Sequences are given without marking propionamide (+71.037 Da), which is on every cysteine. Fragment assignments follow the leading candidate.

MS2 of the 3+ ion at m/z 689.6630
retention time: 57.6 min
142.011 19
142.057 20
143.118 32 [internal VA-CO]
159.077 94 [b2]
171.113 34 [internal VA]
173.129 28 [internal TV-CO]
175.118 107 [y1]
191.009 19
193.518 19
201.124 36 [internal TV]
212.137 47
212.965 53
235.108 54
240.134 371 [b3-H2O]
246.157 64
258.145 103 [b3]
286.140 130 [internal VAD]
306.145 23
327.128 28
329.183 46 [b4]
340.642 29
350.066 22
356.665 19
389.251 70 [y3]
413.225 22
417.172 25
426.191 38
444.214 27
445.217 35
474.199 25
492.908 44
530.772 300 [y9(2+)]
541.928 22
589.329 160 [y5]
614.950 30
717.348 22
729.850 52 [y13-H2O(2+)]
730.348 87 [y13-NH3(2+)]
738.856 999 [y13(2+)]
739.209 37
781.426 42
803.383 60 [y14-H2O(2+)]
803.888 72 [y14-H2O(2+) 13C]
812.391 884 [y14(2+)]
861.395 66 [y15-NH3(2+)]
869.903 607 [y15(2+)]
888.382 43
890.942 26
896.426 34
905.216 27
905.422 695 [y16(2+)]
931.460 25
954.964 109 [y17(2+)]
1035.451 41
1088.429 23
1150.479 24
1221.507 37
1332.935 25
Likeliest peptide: GTVADFPGFDERADAETLR
Match confidence: very strong, 99%
Not ruled out: nothing close
Calculated monoisotopic mass: 2065.9705 Da
Error: -1.6 ppm
Bonds covered: 9 of 18
From protein: Annexin A5 (ANXA5, P81287)
Location: 7-25
Precursor neutral mass: 2065.967 Da

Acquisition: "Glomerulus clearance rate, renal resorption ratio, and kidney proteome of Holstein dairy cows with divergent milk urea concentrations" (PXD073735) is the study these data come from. Organism of origin: Bos taurus. Sample details: strain: German Holstein; material: kidney cortex and medulla; medium: total mixed ration, 15% crude protein. Protein digestion was performed with trypsin. The data come from Q Exactive HF.